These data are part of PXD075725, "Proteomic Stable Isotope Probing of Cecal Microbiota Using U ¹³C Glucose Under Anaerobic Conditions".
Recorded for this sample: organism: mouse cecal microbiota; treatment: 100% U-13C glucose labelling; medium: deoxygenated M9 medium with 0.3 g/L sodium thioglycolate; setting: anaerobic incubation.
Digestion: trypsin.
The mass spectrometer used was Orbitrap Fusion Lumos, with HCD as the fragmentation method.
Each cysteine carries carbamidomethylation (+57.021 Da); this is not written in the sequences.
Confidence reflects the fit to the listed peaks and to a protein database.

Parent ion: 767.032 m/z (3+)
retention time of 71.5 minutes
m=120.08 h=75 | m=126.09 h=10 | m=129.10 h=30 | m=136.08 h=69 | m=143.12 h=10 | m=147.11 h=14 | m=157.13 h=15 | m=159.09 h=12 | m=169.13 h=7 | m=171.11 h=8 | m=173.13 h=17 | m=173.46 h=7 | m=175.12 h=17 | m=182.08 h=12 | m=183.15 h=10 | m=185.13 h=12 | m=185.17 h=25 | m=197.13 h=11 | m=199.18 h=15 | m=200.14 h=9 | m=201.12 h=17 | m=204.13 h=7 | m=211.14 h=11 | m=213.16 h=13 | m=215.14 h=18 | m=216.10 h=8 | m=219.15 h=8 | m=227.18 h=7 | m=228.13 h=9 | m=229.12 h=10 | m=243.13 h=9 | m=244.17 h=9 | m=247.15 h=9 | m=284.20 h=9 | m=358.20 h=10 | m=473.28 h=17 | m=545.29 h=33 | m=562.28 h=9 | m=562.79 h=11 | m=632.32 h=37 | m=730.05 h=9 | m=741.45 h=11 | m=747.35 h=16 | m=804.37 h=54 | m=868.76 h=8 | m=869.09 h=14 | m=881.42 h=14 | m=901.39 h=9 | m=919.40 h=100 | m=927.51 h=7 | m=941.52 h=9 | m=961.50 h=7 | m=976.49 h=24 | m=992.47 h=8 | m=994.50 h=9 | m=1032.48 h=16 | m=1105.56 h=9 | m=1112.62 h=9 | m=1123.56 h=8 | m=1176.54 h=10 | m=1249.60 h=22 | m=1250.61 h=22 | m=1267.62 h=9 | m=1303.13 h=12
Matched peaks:
* 175.12 = y1
* 545.29 = y5
* 632.32 = y6
* 747.35 = y7
* 804.37 = y8
* 919.40 = y9
* 1032.48 = y10
* 1176.54 = y12
* 473.28 = b4
* 976.49 = b9
* 1123.56 = b10
* 1267.62 = b12
* 901.39 = y9-18
* 1105.56 = b10-18
* 1249.60 = b12-18
* 173.13 = internal-SI-28
* 183.15 = internal-PL-28
* 185.17 = internal-LV-28
* 201.12 = internal-SI
* 211.14 = internal-PL
* 213.16 = internal-LV
* 219.15 = internal-VF-28
* 229.12 = internal-ID
* 247.15 = internal-VF
* 120.08 = immonium F
* 136.08 = immonium Y
* 1250.61 = b12-18 isotope
Peptide call: YPLVFGQGNFGSIDGDSPAAMR (90%)
PTMs: none
Formula: C102H151N27O32S
Share of listed intensity explained: 63%
Measured neutral mass: 2298.074 Da
Residues whose order the peaks leave open: Y1-V4, F5-N9, G11-S12, P18-M21